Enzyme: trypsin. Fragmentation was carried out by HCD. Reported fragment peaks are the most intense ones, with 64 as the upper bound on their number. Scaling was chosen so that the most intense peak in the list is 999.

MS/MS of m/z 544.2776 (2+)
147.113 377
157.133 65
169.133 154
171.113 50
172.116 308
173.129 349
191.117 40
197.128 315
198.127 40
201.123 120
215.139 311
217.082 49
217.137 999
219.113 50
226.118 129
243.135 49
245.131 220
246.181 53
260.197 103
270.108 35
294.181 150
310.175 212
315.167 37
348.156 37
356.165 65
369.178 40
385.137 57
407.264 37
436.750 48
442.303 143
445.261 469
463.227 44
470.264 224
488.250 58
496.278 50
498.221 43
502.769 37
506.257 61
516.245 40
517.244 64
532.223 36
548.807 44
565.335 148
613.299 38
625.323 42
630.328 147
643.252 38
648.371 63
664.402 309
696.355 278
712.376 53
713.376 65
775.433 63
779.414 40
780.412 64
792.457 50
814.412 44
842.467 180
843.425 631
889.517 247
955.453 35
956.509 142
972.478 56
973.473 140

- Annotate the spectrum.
  147.113: y1+ +K
310.175: y2+ +Y
496.278: y4+ +SV
625.323: y5+ +E
696.355: y6+ +A
843.425: y7+ +F
956.509: y8+ +L
245.131: b2+ +ML
217.137: a2+
348.156: FAE internal

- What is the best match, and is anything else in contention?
  MLFAESVYK [0.99]